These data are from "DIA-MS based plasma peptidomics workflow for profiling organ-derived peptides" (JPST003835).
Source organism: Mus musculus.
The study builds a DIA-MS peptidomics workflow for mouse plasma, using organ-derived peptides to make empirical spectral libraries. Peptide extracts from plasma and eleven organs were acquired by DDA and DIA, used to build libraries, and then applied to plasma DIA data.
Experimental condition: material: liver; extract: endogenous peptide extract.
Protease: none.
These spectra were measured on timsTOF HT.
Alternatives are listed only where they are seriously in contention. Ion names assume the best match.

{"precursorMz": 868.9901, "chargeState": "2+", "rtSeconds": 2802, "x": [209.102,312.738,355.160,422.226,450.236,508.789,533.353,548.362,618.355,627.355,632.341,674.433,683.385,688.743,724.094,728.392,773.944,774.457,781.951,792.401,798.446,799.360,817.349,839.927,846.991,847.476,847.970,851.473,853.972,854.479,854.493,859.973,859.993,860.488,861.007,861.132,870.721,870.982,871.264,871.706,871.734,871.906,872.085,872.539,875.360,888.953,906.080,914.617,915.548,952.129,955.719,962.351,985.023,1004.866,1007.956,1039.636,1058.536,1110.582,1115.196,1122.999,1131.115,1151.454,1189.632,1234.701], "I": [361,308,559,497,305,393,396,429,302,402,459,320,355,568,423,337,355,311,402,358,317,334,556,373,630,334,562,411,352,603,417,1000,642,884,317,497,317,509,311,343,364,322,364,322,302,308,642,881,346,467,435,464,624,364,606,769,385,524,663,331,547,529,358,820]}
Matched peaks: y4 548.362; y6 +YS 798.446; y13++ 781.951; b11 1189.632; y5-NH3 618.355; y10-NH3 1234.701; b4-H2O 355.160; precursor-H2O++ 859.993; precursor-NH3++ 860.488
Assignment: SSPTIPSRLYSLLFR
Match confidence: low